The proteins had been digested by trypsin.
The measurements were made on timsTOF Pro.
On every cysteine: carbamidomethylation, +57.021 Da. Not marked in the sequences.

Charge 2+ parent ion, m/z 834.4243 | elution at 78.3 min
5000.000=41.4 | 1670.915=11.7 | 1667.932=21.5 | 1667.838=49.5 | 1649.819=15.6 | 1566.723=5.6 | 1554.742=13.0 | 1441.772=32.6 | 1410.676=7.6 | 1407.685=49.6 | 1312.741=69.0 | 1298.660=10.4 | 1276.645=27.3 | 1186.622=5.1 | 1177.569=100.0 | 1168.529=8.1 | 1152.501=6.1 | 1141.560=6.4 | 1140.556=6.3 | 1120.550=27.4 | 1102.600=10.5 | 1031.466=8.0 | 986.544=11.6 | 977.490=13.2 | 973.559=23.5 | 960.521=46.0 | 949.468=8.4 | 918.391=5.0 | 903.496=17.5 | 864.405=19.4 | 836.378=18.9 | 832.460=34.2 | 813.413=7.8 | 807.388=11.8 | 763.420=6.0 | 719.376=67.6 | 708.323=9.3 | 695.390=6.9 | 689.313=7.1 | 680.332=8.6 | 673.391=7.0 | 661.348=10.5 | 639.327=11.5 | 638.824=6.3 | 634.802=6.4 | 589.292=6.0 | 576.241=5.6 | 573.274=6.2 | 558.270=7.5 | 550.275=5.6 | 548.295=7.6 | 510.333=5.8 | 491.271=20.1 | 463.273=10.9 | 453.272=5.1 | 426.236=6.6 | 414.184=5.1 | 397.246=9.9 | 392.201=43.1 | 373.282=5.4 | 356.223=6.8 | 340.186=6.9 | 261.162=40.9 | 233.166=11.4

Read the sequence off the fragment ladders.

Converting the precursor at m/z 834.4243 (2+) to neutral mass gives 1666.834 Da.

y series from the C-terminal end, starting value H2O + H+ (19.018):
y? 373.282: +354.264 = residues not identified by this step
y? 719.376: +346.094 = a gap that fits C(+57.02) + W (order open)
y? 832.460: +113.084 = L/I
y? 903.496: +71.036 = A
y? 960.521: +57.025 = G
y? 1120.550: +160.029 = C(+57.02)
y? 1177.569: +57.019 = G
y? 1276.645: +99.076 = V
y? 1407.685: +131.040 = M
y? 1554.742: +147.057 = F
From the final y ion to the full peptide (MH+): 113.10 = L/I

The b ions, taken from the N-terminus, build up from a proton (1.007):
b2 261.162: +260.155 = a gap that fits F + L/I (order open)
b3 392.201: +131.039 = M
b4 491.271: +99.070 = V
b5 548.295: +57.024 = G
b6 708.323: +160.028 = C(+57.02)
b? 836.378: +128.055 = a gap that fits Q, or A + G (order open)
b? 949.468: +113.090 = L/I

From these steps alone: LFMVGCGAL[gap 346.094][gap 354.264]. L is written for L/I.

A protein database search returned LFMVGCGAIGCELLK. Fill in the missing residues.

Gap 346.094 -> GC(+57.02)E (346.095)
Gap 354.264 -> LLK (354.263)
Its calculated mass is 1666.824 Da, and the precursor gives 1666.834.

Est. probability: 99%
Labelled peaks: 233.166: a2+, 261.162: b2+, 373.282: y3+, 392.201: b3+, 463.273: a4+, 491.271: b4+, 548.295: b5+, 589.292: y11++, 638.824: y12++, 680.332: a6+, 708.323: b6+, 719.376: y6+, 832.460: y7+, 836.378: b8+, 903.496: y8+, 949.468: b9+, 960.521: y9+, 1120.550: y10+, 1177.569: y11+, 1276.645: y12+, 1407.685: y13+, 1554.742: y14+, 1667.838: precursor+